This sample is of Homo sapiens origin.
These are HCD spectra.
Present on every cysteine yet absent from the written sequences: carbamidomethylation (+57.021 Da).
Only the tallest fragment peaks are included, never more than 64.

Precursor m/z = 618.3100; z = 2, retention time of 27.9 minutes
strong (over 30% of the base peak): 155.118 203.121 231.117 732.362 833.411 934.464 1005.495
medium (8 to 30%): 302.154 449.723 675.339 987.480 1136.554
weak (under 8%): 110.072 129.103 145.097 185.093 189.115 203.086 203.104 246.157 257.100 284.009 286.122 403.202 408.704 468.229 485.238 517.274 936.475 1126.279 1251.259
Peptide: VMATTGGTNLRD
Match confidence: 0.90
Modified residues: none
Molecular formula: C49H86N16O19S
Error: +6.4 ppm
Matched intensity: 82%
From protein: Probable ATP-dependent RNA helicase DDX6 (DDX6, P26196)
Protein positions: 196-207
Measured neutral mass: 1234.605 Da
Order taken from the database: G7-T8, N9-D12
Fragment assignments: y4 at 517.27, y6 at 675.34, y7 at 732.36, y8 at 833.41, y9 at 934.46, y10 at 1005.50, y11 at 1136.55, b2 at 231.12, b3 at 302.15, b4 at 403.20, y10-H2O at 987.48, a2 at 203.12, int TT-H2O at 185.09, int MA at 203.09, int TT at 203.10